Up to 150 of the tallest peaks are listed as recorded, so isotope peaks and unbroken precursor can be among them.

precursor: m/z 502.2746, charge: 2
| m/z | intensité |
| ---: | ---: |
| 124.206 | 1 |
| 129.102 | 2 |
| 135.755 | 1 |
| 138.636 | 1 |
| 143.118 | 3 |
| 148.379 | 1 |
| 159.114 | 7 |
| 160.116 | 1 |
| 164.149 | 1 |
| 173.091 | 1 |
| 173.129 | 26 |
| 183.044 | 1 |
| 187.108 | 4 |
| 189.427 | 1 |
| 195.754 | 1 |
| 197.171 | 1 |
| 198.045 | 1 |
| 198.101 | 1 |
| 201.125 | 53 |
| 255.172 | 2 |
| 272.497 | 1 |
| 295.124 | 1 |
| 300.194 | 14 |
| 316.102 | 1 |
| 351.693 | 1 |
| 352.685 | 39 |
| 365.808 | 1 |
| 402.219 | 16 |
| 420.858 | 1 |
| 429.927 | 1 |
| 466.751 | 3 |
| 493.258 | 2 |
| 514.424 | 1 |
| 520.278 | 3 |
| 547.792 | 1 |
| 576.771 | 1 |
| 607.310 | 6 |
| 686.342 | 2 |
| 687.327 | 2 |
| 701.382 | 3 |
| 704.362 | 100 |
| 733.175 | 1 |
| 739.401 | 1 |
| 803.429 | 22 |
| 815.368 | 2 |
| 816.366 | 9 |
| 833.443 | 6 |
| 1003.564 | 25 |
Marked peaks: 129.102 y1-H2O | 173.129 a2 | 187.108 y2-NH3 | 201.125 b2 | 300.194 b3 | 352.685 y8(2+) | 402.219 y9(2+) | 520.278 y6 | 607.310 y7 | 704.362 y8 | 803.429 y9
Top hit: SIVPSGASTGK
Probability: 90%
Mods: none | Chemical formula: C42H74N12O16 | Mass error: +0.1 ppm | Explained intensity: 76% | Bonds covered: 4 of 10 | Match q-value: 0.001 | Source protein: phosphopyruvate hydratase (A0A0B6VRV3) | Protein positions: 34-44

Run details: Origin (species): Diplonema papillatum. Nitrogen cavitation lysis, sucrose gradient separation of cytosol and mitochondria; urea lysis, reduction, alkylation, trypsin digestion, C18 microtip cleanup; nanoLC C18 2 h gradient, Orbitrap Elite DDA Top15 HCD, label-free. Recorded for this sample: strain: ATCC 50162; material: cells; medium: ocean salt medium with 1% horse serum and 0.04% yeast extract; time: late exponential phase. Digestion enzyme: trypsin. Data acquired on LTQ Orbitrap Elite. Fragment m/z values are singly charged equivalents where a charge could be assigned, and as recorded otherwise.